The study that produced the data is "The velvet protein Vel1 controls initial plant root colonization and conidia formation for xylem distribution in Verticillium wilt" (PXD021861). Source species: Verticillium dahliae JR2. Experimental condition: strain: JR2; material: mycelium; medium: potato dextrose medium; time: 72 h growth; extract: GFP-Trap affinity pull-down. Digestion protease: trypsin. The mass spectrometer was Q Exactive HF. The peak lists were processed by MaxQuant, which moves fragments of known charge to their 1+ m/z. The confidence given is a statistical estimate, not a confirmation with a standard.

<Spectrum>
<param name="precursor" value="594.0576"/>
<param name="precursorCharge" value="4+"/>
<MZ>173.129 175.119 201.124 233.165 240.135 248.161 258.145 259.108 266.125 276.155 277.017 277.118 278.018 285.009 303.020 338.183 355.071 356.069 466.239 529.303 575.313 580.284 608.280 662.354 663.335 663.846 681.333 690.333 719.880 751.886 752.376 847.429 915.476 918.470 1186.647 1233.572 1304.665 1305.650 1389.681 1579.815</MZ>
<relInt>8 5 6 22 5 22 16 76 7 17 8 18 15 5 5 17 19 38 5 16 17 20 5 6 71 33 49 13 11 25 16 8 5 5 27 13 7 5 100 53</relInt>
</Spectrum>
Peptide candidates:
1. TVHQNTISTIRPYEASGGNVTK [90%]
Mods: none
Chemical formula: C101H165N31O35
Theoretical neutral mass: 2372.2084 Da
Precursor mass error: -3.0 ppm
Matched intensity: 26%
From protein: Actin-related protein 2/3 complex subunit (BJF96_g8491, A0A2J8CNY7)
Measured neutral mass: 2372.201 Da
Order not shown by the fragments: T1-V2, S8-A15, G17-V20, T21-K22
Ion assignments: 173.13 a(2); 201.12 b(2); 248.16 y(2); 338.18 b(3); 466.24 b(4); 575.31 y(6); 580.28 b(5); 662.35 y(7); 681.33 b(6); 847.43 b(15)-H2O++; 1579.82 y(15)